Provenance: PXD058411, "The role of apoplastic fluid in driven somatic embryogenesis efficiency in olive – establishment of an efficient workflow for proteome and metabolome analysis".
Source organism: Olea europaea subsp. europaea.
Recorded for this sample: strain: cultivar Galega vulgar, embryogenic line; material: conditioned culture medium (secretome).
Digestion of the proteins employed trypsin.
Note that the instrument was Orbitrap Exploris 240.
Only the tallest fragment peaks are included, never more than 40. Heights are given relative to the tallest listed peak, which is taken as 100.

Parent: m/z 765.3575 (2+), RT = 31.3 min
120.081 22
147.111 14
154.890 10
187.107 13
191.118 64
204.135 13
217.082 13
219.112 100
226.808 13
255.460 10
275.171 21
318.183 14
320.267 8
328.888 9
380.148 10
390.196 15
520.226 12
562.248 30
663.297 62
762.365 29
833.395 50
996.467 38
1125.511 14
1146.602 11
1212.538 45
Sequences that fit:
1) AFVSEYAVTGDDAGK [75%]
2) something else [25%]
Neutral mass: 1528.700 Da
Peak annotations:
120.081 22 immonium F
147.111 14 y1
154.890 10 none
187.107 13 y2-NH3
191.118 64 a2
204.135 13 y2
217.082 13 int. SE
219.112 100 b2
226.808 13 none
255.460 10 none
275.171 21 y3
318.183 14 b3
320.267 8 none
328.888 9 none
380.148 10 int. SEY
390.196 15 y4
520.226 12 none
562.248 30 y6
663.297 62 y7
762.365 29 y8
833.395 50 y9
996.467 38 y10
1125.511 14 y11
1146.602 11 none
1212.538 45 y12